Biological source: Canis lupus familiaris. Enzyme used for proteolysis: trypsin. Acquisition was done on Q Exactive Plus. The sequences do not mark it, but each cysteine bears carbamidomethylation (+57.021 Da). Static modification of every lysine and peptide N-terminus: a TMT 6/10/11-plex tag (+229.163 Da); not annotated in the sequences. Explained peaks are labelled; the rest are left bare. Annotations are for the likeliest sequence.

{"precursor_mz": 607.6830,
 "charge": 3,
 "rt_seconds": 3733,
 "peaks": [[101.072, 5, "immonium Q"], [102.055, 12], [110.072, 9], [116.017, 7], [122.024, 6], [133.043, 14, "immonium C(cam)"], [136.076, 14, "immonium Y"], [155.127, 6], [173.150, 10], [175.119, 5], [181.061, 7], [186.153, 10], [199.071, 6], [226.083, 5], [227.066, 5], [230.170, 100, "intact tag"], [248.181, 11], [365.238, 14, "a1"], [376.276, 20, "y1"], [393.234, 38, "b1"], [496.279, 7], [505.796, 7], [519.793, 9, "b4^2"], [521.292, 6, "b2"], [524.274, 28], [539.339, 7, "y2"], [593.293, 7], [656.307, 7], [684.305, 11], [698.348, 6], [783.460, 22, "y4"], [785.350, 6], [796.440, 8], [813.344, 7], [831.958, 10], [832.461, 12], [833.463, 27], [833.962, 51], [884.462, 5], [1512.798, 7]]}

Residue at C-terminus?
K, lysine.

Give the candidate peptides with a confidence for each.
YQCKPFYK 0.99

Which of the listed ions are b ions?
b1, b2 and b4.

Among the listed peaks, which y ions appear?
y1, y2 and y4.